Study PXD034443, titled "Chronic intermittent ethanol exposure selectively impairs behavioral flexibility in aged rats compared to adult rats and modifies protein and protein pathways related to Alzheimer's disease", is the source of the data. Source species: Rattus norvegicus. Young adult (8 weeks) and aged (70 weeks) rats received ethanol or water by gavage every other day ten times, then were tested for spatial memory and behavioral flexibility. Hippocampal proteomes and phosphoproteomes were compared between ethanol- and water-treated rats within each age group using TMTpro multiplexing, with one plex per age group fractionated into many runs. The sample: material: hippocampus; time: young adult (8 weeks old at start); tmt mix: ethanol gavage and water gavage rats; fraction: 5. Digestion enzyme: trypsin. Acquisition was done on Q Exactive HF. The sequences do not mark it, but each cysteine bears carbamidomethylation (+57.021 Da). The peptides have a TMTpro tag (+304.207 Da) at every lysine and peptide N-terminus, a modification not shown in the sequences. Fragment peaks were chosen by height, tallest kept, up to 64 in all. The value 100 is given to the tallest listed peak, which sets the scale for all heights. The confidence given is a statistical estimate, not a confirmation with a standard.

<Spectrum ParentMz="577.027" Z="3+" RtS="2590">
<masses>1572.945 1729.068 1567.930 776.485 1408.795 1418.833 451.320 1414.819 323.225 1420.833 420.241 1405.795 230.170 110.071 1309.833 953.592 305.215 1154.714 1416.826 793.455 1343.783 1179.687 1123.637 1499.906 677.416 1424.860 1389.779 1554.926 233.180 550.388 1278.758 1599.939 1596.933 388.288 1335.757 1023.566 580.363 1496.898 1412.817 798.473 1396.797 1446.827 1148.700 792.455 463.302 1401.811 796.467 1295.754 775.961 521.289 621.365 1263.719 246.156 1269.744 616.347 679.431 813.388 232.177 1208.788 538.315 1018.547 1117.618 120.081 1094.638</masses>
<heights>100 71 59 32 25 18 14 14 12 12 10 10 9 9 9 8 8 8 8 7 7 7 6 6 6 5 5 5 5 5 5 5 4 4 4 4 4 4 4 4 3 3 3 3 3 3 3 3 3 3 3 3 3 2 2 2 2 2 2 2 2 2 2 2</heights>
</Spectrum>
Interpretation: DTKPEVK
Confidence in the match: 0.99
Other possibilities: nothing close
Formula: C59[13C]21H136N12[15N]6O22
Calculated monoisotopic mass: 1728.0603 Da
Explained intensity: 29%
Residues the ladder does not order: none
Fragment assignments:
305.215  intact tag
420.241  b1
451.320  y1
521.289  b2
550.388  y2
679.431  y3
776.485  y4
953.592  b3
1179.687  b5
1208.788  y5
1278.758  b6
1309.833  y6
1729.068  prec